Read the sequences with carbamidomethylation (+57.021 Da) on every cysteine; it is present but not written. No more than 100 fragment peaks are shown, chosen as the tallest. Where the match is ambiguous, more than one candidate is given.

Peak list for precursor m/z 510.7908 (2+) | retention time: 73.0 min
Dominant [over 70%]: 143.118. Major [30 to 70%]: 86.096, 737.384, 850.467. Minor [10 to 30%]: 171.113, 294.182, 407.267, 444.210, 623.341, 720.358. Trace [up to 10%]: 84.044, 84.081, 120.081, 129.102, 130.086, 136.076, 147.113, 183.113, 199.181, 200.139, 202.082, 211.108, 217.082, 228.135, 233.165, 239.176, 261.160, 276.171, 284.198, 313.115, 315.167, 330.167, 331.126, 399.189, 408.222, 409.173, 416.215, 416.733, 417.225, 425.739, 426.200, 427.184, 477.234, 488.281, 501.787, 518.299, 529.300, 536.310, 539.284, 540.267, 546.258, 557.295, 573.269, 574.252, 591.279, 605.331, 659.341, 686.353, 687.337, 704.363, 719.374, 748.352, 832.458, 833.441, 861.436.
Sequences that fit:
- GILNSELFK (confidence 99%)
Modified residues: none; Molecular formula: C47H77N11O14; Calculated mass: 1019.5651 Da; Intensity explained: 89%; Precursor neutral mass: 1019.567 Da; Order not fixed by the main ion series: G1-I2
Ion assignments:
E-H2O immonium: 84.044
K-NH3 immonium: 84.081
L/I immonium: 86.096
F immonium: 120.081
y1-H2O: 129.102
y1-NH3: 130.086
a2: 143.118
y1: 147.113
b2: 171.113
LN-CO internal: 200.139
NS internal: 202.082
SE internal: 217.082
LN internal: 228.135
LF-CO internal: 233.165
LF internal: 261.160
y2-H2O: 276.171
b3: 284.198
y2: 294.182
NSE-H2O internal: 313.115
LNS internal: 315.167
SEL internal: 330.167
NSE internal: 331.126
y3: 407.267
y7-H2O(2+): 416.733
y7-NH3(2+): 417.225
y7(2+): 425.739
LNSE internal: 444.210
SELF internal: 477.234
precursor-H2O(2+): 501.787
y4-H2O: 518.299
y4: 536.310
y5-H2O: 605.331
y5: 623.341
y6-H2O: 719.374
y6-NH3: 720.358
y6: 737.384
y7-H2O: 832.458
y7-NH3: 833.441
y7: 850.467

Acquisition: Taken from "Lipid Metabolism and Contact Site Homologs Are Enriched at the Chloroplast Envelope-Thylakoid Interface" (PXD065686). Source organism: Lathyrus oleraceus. Digestion: trypsin. MS instrument: Orbitrap Eclipse.